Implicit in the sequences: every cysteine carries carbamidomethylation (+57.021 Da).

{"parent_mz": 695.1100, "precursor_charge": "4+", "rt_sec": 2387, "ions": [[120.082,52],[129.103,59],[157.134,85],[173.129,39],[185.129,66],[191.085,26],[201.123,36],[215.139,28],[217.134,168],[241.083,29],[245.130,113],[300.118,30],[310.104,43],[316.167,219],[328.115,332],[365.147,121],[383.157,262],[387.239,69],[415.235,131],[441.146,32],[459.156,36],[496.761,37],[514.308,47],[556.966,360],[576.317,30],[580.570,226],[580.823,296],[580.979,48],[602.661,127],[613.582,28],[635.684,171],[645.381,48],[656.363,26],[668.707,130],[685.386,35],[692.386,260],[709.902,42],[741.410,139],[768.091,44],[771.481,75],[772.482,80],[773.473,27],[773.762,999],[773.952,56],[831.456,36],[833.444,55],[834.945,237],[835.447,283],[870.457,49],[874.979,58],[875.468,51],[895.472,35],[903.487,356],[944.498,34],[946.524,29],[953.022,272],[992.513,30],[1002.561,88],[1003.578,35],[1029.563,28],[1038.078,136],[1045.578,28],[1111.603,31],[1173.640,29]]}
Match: (pyro)-QESMPFAVVGSDKEYQVNGKRVLGR (99%)
Monoisotopic mass: 2776.3966 Da
Error: +5.1 ppm
Share of listed intensity explained: 58%
Precursor neutral mass: 2776.411 Da
Order not fixed by the main ion series: Q1-E2, Y15-R25
Annotation: 645.381 is y11^2 | 709.902 is y12^2 | 773.952 is y13^2 | 831.456 is y14^2 | 874.979 is y15^2 | 903.487 is y16^2 | 602.661 is y16^3 | 953.022 is y17^2 | 635.684 is y17^3 | 1002.561 is y18^2 | 668.707 is y18^3 | 1038.078 is y19^2 | 692.386 is y19^3 | 1111.603 is y20^2 | 741.410 is y20^3 | 773.762 is y21^3 | 241.083 is b2 | 328.115 is b3 | 459.156 is b4 | 1029.563 is y19-NH3^2 | 310.104 is b3-H2O | 441.146 is b4-H2O | 300.118 is a3 | 217.134 is internal PF-CO | 245.130 is internal PF | 316.167 is internal PFA | 415.235 is internal PFAV | 514.308 is internal PFAVV | 120.082 is immonium F

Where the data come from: The sample was obtained from Homo sapiens. Proteolytic enzyme: trypsin. The data were collected using HCD fragmentation.